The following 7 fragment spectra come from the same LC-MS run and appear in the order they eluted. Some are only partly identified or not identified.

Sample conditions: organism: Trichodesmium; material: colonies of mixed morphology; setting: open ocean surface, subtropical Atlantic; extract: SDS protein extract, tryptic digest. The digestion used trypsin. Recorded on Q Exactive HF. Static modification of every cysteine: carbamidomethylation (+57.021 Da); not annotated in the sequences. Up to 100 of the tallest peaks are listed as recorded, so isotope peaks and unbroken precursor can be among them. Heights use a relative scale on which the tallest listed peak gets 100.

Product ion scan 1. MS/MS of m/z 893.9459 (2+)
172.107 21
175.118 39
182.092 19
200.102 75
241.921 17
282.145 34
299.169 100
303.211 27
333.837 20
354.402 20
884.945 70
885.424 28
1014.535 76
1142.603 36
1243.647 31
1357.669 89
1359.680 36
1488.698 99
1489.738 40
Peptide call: QAVMNTQNTFYSVKR
Confidence in the match: secure, 99%
Molecular formula: C77H123N23O24S
Fragment assignments:
172.107 → a(2)
175.118 → y(1)
182.092 → b(2)-H2O
200.102 → b(2)
282.145 → b(3)-NH3
299.169 → b(3)
303.211 → y(2)
884.945 → precursor-H2O++
885.424 → precursor-NH3++
1014.535 → y(8)
1142.603 → y(9)
1243.647 → y(10)
1357.669 → y(11)
1488.698 → y(12)

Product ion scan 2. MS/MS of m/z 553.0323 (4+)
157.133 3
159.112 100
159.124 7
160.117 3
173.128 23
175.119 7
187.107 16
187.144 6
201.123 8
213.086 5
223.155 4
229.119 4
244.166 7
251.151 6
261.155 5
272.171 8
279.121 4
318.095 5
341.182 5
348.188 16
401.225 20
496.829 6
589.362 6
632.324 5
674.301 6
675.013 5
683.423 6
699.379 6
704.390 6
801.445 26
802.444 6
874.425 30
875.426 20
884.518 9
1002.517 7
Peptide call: SVTVLRSDSDFGGSPDKISGGK
Confidence in the match: probable, 90%
Molecular formula: C93H153N27O35
Fragment assignments:
159.112 → a(2)
160.117 → a(2) 13C
173.128 → internal VT-CO
187.107 → b(2)
201.123 → internal VT
213.086 → internal PD
261.155 → y(3)
341.182 → internal PDK
348.188 → y(4)
401.225 → y(8)++
589.362 → y(6)
675.013 → y(20)+++
704.390 → y(7)
801.445 → y(8)
802.444 → y(8) 13C
1002.517 → y(11)

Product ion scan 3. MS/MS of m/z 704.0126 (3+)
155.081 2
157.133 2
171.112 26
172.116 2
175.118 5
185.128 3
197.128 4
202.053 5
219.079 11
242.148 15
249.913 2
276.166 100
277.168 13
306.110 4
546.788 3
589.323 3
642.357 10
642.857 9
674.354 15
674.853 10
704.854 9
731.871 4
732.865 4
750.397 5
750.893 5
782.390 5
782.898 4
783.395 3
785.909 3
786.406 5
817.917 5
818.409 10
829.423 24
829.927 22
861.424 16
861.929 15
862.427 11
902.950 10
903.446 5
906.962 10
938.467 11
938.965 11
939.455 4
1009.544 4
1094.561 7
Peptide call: AVAM[+15.9949]SATDGLVRGM[+15.9949]EVVDTR
Confidence in the match: secure, 99%
Molecular formula: C85H148N26O32S2
Fragment assignments:
171.112 → b(2)
172.116 → b(2) 13C
175.118 → y(1)
219.079 → internal AM[+15.9949]
242.148 → b(3)
276.166 → y(2)
277.168 → y(2) 13C
306.110 → internal AM[+15.9949]S
589.323 → y(5)
642.357 → y(12)-CH4SO++
642.857 → y(12)-CH4SO++ 13C
674.354 → y(12)++
674.853 → y(12)++ 13C
731.871 → y(13)++
782.390 → y(14)++
782.898 → y(14)++ 13C
783.395 → y(14)++ 13C2
785.909 → y(15)-CH4SO++
786.406 → y(15)-CH4SO++ 13C
817.917 → y(15)++
829.423 → y(16)-CH4SO++
829.927 → y(16)-CH4SO++ 13C
861.424 → y(16)++
861.929 → y(16)++ 13C
862.427 → y(16)++ 13C2

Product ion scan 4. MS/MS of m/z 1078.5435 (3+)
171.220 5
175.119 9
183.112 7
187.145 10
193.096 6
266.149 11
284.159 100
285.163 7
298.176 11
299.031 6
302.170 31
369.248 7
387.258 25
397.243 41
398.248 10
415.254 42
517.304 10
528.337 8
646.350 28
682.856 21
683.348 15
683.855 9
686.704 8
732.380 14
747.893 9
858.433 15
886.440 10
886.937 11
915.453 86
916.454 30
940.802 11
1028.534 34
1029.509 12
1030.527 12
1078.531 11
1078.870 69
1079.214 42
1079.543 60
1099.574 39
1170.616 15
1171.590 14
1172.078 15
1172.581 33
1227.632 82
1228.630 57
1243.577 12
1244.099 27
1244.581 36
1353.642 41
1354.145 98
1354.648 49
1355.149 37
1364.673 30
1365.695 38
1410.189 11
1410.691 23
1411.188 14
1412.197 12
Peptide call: VTTIIGYGSPNKADTHDVHGAALGPDEVAATR
Confidence in the match: uncertain, 45%
Competing matches: VTTLIGYGSPNKADTHDVHGAALGPDEVAATR - uncertain, 45%
Fragment assignments, assuming the first:
175.119 → y(1)
183.112 → b(2)-H2O
284.159 → b(3)-H2O
285.163 → b(3)-H2O 13C
302.170 → b(3)
387.258 → a(4)
397.243 → b(4)-H2O
398.248 → b(4)-H2O 13C
415.254 → b(4)
517.304 → y(5)
528.337 → b(5)
646.350 → y(6)
682.856 → y(14)++
732.380 → y(15)++
858.433 → y(8)
915.453 → y(9)
916.454 → y(9) 13C
1028.534 → y(10)
1099.574 → y(11)
1170.616 → y(12)
1171.590 → y(23)++
1227.632 → y(13)
1228.630 → y(13) 13C
1353.642 → y(27)++
1354.145 → y(27)++ 13C
1354.648 → y(27)++ 13C2
1355.149 → y(27)++ 13C3
1364.673 → y(14)
1410.189 → y(28)++
1410.691 → y(28)++ 13C
1411.188 → y(28)++ 13C2

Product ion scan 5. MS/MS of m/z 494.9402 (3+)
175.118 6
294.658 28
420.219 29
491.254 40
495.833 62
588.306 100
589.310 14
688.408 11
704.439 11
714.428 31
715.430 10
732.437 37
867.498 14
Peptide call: LRLTFTYPASTGR
Confidence in the match: probable, 90%
Molecular formula: C67H107N19O19
Fragment assignments:
175.118 → y(1)
294.658 → y(6)++
420.219 → y(4)
491.254 → y(5)
588.306 → y(6)
589.310 → y(6) 13C
704.439 → a(6)
714.428 → b(6)-H2O
715.430 → b(6)-H2O 13C
732.437 → b(6)

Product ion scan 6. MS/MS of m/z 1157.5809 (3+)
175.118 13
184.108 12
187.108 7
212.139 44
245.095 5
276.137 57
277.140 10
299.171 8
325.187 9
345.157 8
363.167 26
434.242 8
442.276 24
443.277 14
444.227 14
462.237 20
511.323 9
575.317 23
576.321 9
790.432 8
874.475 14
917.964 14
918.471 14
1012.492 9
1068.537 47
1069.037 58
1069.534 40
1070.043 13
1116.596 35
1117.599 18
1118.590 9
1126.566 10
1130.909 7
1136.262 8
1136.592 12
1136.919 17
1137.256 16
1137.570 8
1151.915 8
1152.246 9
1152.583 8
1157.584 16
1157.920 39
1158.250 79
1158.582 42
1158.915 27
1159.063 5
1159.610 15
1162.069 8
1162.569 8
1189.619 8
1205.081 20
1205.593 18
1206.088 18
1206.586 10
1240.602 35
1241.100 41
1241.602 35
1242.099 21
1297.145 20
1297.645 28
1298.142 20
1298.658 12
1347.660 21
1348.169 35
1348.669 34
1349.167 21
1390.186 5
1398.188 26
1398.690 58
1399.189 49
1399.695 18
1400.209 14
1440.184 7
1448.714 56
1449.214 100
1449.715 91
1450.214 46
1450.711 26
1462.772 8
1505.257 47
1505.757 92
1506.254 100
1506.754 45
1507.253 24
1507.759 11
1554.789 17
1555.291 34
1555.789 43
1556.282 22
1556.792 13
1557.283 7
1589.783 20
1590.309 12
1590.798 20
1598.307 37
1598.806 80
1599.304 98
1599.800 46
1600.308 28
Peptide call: M[+15.9949]KSVLTTTIASADLGGRYPSSSDLESVQGSLQR
Confidence in the match: secure, 99%
Molecular formula: C145H244N42O54S
Fragment assignments:
175.118 → y(1)
187.108 → internal SV
212.139 → b(2)-CH4SO
276.137 → b(2)
277.140 → b(2) 13C
299.171 → b(3)-CH4SO
345.157 → b(3)-H2O
363.167 → b(3)
434.242 → a(4)
444.227 → b(4)-H2O
462.237 → b(4)
511.323 → b(5)-CH4SO
575.317 → b(5)
576.321 → b(5) 13C
874.475 → y(8)
1068.537 → y(20)++
1069.037 → y(20)++ 13C
1069.534 → y(20)++ 13C2
1070.043 → y(20)++ 13C3
1116.596 → y(10)
1117.599 → y(10) 13C
1151.915 → precursor-NH3+++
1152.246 → precursor-NH3+++ 13C
1152.583 → precursor-NH3+++ 13C2
1157.584 → precursor+++
1157.920 → precursor+++ 13C
1158.250 → precursor+++ 13C2
1158.582 → precursor+++ 13C3
1205.081 → y(23)++
1240.602 → y(24)++
1241.100 → y(24)++ 13C
1241.602 → y(24)++ 13C2
1242.099 → y(24)++ 13C3
1297.145 → y(25)++
1297.645 → y(25)++ 13C
1298.142 → y(25)++ 13C2
1347.660 → y(26)++
1348.169 → y(26)++ 13C
1348.669 → y(26)++ 13C2
1349.167 → y(26)++ 13C3
1398.188 → y(27)++
1398.690 → y(27)++ 13C
1399.189 → y(27)++ 13C2
1399.695 → y(27)++ 13C3
1440.184 → y(28)-NH3++
1448.714 → y(28)++
1449.214 → y(28)++ 13C
1449.715 → y(28)++ 13C2
1450.214 → y(28)++ 13C3
1505.257 → y(29)++
1505.757 → y(29)++ 13C
1506.254 → y(29)++ 13C2
1506.754 → y(29)++ 13C3
1554.789 → y(30)++
1555.291 → y(30)++ 13C
1555.789 → y(30)++ 13C2
1556.282 → y(30)++ 13C3
1589.783 → y(15)
1590.798 → y(15) 13C
1598.307 → y(31)++
1598.806 → y(31)++ 13C
1599.304 → y(31)++ 13C2
1599.800 → y(31)++ 13C3

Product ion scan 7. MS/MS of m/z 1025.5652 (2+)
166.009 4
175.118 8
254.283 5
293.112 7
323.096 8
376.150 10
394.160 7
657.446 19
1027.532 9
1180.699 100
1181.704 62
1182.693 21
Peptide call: YETLSYLPPLTDLQIRK
Confidence in the match: probable, 90%
Molecular formula: C95H152N22O28
Fragment assignments:
293.112 → b(2)
376.150 → b(3)-H2O
394.160 → b(3)
657.446 → y(5)
1180.699 → y(10)
1181.704 → y(10) 13C